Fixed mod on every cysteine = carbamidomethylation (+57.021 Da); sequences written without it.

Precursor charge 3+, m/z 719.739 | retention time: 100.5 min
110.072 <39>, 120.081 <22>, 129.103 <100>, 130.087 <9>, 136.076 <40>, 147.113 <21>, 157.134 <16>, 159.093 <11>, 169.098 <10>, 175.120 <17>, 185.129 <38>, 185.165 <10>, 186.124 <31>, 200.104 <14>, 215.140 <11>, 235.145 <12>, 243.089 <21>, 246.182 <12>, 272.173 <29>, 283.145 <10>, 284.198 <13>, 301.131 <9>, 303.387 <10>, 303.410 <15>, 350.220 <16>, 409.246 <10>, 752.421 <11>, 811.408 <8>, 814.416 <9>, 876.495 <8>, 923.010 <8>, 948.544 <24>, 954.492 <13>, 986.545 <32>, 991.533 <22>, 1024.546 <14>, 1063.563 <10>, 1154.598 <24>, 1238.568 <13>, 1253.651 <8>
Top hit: GKGAVLRPSLDDPVTIEYVK (90%)
PTMs: none; Bonds covered: 7 of 19; Species: Drosophila melanogaster; Precursor neutral mass: 2156.195 Da
Fragment matches: y1-H2O (129.103); y1-NH3 (130.087); immonium Y (136.076); y1 (147.113); b2-NH3 (169.098); b2 (186.124); y2 (246.182); internal AVL (284.198); y3 (409.246); y6 (752.421); y8 (948.544); y18++ (986.545); y9 (1063.563)

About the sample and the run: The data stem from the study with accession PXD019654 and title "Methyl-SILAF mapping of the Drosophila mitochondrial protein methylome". Source species: Drosophila melanogaster. The study maps mitochondrial protein methylation in Drosophila larvae using stable isotope labelling of amino acids in flies (methyl-SILAF) on holidic food. These runs appear to test whether folate species contribute methyl groups to proteins: larvae were fed heavy-labelled serine and total lysates were compared with a background run. Digestion was done with trypsin. These are HCD spectra.